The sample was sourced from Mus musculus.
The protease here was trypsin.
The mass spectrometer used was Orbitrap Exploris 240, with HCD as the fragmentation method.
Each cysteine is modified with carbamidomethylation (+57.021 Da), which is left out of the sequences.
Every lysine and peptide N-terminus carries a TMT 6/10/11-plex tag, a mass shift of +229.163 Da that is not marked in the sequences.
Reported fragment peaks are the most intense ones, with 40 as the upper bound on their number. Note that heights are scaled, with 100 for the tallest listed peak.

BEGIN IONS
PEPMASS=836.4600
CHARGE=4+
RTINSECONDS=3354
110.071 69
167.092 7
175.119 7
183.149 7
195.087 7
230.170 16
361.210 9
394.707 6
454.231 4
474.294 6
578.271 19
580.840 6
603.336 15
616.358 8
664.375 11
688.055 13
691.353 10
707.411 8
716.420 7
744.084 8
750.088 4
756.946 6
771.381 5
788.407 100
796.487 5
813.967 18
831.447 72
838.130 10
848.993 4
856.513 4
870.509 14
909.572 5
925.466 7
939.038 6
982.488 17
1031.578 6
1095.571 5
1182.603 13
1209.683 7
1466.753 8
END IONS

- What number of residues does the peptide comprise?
  28 residues.

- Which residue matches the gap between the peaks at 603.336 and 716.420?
  Subtraction gives 113.084, which matches the residue mass of leucine or isoleucine (L/I) (113.084).

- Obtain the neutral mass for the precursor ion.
  3341.811 Da, which is the difference m/z − 1.00728 multiplied by 4.

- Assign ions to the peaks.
  175.119 -> y_1 +R, 578.271 -> y_6, 691.353 -> y_7 +I, 788.407 -> y_8 +P, 394.707 -> y_8++, 925.466 -> y_9 +H, 982.488 -> y_10 +G, 1095.571 -> y_11 +L, 1182.603 -> y_12 +S, 1466.753 -> y_16, 838.130 -> y_23+++, 361.210 -> b_1 +M, 474.294 -> b_2 +L, 603.336 -> b_3 +E, 716.420 -> b_4 +I, 831.447 -> b_5 +D, 707.411 -> b_8++ +PQK, 756.946 -> b_9++ +V, 813.967 -> b_10++ +N, 870.509 -> b_11++ +I, 939.038 -> b_12++ +H, 664.375 -> b_14+++ +GG, 1031.578 -> b_15++ +A, 688.055 -> b_15+++, 750.088 -> b_17+++ +VS, 1209.683 -> b_19++ +LG, 771.381 -> y_8-NH3, 454.231 -> y_9-H2O++, 167.092 -> HG-CO internal, 195.087 -> HG internal, 796.487 -> PQKVN internal, 909.572 -> PQKVNI internal, 110.071 -> imm(H), 230.170 -> whole tag

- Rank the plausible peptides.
  1. MLEIDPQKVNIHGGAVSLGHPIGMSGAR - 0.99

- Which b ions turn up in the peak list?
  b1, b2, b3, b4, b5, b8, b9, b10, b11, b12, b14, b15, b17 and b19.

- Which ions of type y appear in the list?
  y1, y6, y7, y8, y9, y10, y11, y12, y16 and y23.

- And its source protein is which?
  Acetyl-CoA acetyltransferase, mitochondrial (Acat1, Q8QZT1), residues 363 to 390.